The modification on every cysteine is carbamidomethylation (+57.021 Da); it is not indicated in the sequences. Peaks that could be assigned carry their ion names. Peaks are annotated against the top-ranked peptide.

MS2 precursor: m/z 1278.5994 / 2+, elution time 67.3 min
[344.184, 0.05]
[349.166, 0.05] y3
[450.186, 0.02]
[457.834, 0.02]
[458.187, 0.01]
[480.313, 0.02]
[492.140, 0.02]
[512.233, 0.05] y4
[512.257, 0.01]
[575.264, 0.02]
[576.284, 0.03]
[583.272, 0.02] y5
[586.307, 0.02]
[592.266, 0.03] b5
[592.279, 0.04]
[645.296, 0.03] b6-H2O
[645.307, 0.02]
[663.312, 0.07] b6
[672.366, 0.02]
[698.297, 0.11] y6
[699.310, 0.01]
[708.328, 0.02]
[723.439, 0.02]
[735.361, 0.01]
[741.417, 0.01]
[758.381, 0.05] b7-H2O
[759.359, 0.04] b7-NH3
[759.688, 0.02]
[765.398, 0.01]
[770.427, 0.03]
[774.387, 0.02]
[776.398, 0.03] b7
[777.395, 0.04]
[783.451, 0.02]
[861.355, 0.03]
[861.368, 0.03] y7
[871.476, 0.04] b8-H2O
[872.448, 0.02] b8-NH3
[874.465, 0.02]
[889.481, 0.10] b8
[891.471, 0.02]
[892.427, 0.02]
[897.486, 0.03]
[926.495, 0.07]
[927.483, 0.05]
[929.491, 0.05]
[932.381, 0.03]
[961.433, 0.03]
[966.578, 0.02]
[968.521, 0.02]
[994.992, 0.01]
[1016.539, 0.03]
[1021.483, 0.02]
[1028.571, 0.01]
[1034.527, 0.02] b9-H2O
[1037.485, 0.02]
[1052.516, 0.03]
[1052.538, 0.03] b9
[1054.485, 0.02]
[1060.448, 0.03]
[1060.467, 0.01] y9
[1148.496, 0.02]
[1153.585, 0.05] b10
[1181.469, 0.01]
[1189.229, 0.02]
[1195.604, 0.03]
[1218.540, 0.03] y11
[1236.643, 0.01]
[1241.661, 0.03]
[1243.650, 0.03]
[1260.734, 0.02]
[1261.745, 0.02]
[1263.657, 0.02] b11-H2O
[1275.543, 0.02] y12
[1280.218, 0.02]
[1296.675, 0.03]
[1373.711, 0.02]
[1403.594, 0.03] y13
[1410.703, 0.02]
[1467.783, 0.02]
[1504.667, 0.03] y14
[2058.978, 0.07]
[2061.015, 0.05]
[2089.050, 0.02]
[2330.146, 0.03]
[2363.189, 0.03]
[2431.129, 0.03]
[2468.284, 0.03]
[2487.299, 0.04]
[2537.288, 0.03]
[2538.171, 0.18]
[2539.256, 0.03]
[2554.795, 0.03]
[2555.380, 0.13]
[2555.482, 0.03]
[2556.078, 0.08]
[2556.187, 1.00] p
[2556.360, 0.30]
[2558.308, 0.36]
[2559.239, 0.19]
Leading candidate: TFNTQAIIYTQGASQAYDAYDSK, confident, 99%
Calculated mass: 2555.1816 Da
Backbone bonds with an ion: 14 of 22
Measured neutral mass: 2555.184 Da
Residues the ladder does not order: T1-Q5, A13-S14, Q15-A16, D21-K23

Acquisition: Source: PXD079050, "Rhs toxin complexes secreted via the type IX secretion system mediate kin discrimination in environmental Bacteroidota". This one is from Chryseobacterium nematophagum. Sample conditions: material: culture supernatant (secreted proteins); genotype: wild type; time: overnight culture; extract: TCA precipitation. enzyme=trypsin. Acquisition was done on timsTOF HT.